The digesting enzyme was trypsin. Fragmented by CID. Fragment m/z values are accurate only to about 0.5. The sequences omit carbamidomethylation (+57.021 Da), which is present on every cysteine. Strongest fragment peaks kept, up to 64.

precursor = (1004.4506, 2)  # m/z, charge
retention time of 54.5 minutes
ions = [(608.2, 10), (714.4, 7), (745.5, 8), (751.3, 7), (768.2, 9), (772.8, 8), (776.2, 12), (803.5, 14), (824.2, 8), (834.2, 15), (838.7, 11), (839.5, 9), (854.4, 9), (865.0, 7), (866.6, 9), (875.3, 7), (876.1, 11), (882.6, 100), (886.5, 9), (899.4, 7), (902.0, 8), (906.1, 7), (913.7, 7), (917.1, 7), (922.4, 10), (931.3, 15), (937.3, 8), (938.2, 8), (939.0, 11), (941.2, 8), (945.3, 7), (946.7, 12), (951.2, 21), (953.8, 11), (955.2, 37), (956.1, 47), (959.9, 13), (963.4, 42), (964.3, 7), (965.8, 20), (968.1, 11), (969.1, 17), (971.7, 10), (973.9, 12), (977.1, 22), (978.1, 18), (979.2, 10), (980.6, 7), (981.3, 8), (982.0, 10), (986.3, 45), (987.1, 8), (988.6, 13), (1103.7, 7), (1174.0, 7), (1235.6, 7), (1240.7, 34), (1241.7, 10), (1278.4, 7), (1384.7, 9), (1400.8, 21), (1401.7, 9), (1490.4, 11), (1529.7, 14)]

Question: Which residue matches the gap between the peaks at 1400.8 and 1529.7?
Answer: Measured gap 128.9 versus residue mass 129.0: a match to glutamate (E).

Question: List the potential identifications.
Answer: DEPHECPVCSQYFVLK
Assignment confidence: secure, 99%

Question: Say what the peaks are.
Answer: b(5) 608.2 | b(6)-NH3 751.3 | b(6) 768.2 | y(13)^2 834.2 | y(14)^2 882.6 | y(10) 1240.7 | y(10) iso1 1241.7 | y(11) 1400.8 | y(11) iso1 1401.7 | y(12) 1529.7

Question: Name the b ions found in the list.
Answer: b5 and b6.